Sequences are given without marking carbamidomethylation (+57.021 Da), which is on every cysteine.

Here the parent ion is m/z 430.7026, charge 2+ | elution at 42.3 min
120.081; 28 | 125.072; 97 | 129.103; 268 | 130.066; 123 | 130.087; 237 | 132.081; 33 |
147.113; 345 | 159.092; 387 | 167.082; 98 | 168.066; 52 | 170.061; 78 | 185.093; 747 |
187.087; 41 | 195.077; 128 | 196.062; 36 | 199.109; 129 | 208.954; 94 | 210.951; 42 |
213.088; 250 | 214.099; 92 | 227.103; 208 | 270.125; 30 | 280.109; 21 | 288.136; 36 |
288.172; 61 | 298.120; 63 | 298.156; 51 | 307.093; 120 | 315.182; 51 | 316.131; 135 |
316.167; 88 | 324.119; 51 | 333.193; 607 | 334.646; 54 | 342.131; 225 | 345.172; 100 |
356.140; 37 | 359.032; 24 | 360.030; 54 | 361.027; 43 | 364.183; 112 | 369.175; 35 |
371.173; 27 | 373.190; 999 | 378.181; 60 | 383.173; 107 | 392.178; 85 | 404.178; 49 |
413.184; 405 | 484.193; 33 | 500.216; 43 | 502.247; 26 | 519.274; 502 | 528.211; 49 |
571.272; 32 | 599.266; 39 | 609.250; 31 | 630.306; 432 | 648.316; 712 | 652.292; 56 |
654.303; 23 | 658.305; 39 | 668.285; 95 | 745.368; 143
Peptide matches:
  DPEWWK (prob. 99%)
Monoisotopic mass: 859.3865 Da; Precursor error: +4.9 ppm; Order not shown by the fragments: none
Ions assigned: 373.190 = y5++; 185.093 = a2; 648.316 = y4; 333.193 = y2; 519.274 = y3; 630.306 = y4-H2O; 413.184 = internal PEW; 159.092 = W immonium; 147.113 = y1; 129.103 = y1-H2O; 213.088 = b2; 130.087 = y1-NH3; 342.131 = b3; 227.103 = internal PE; 745.368 = y5; 316.131 = internal EW; 199.109 = internal PE-CO; 195.077 = b2-H2O; 364.183 = y5-H2O++; 316.167 = y2-NH3; 298.120 = internal EW-H2O; 324.119 = b3-H2O; 315.182 = y2-H2O; 528.211 = b4; 500.216 = a4; 599.266 = internal PEWW; 288.136 = internal EW-CO; 502.247 = y3-NH3

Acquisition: This one is from Homo sapiens. Precursors were fragmented using HCD.